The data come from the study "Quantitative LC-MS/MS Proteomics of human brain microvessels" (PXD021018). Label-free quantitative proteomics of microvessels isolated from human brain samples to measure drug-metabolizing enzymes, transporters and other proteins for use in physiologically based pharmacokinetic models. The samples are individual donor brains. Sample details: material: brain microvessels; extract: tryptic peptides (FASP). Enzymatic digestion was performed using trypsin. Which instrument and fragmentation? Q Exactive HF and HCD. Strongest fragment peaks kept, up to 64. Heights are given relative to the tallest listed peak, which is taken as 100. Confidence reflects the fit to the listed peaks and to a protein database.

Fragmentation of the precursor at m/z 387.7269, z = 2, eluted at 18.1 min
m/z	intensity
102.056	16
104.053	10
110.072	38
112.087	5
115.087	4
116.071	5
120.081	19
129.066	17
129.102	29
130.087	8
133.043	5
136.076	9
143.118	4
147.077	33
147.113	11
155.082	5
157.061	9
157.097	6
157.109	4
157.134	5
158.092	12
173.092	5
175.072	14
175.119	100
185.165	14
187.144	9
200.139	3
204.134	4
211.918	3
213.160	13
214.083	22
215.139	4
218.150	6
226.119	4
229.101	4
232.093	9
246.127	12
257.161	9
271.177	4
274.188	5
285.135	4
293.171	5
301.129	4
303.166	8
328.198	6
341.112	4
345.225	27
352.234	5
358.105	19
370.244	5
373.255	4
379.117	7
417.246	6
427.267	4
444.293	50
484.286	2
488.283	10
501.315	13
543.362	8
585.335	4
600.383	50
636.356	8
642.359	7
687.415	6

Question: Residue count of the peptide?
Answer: Peptide length = 8 residues.

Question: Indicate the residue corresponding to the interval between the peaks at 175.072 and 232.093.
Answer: Measured gap 57.021 versus residue mass 57.021: a match to glycine (G).

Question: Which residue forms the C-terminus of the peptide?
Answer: The residue is arginine (R).

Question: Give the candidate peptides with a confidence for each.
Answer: SSGVVGIR (confident, 99%)

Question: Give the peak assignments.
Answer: y1 175.119; y3 345.225; y4 444.293; y5 543.362; y6 600.383; y7 687.415; b2 175.072; b3 232.093; y1-H2O 157.109; y1-NH3 158.092; y2-NH3 271.177; y3-NH3 328.198; y4-NH3 427.267; b2-H2O 157.061; b3-H2O 214.083; a2 147.077; int GV-CO 129.102; int GV 157.097; immonium R-NH3 112.087
Likely interfering peptide: MGPAIER, charge 2, m/z 387.20; its peaks: y3 417.246; y4 488.283; y5 585.335; y6 642.359